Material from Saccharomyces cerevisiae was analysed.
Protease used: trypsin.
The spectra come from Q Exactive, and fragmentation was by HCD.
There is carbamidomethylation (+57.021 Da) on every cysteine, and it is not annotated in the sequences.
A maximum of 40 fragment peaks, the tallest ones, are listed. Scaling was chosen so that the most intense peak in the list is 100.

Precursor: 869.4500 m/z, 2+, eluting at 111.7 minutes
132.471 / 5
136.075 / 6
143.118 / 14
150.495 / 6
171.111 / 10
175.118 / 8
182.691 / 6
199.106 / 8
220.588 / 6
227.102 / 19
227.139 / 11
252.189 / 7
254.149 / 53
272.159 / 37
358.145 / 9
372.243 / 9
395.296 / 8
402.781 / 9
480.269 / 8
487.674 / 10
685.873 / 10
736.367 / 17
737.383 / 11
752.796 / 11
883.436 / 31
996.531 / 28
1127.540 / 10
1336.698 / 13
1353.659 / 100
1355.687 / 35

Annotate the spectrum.
136.075 (Imm-Y) | 143.118 (a2) | 171.111 (b2) | 175.118 (y1) | 199.106 (int. PE-28) | 227.102 (int. PE) | 254.149 (b3-18) | 272.159 (b3) | 736.367 (y6) | 883.436 (y7) | 996.531 (y8) | 1127.540 (y9) | 1353.659 (y11)

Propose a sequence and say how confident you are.
GLTLPEMIFGNNYIR (near certain)

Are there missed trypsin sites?
The peptide contains none.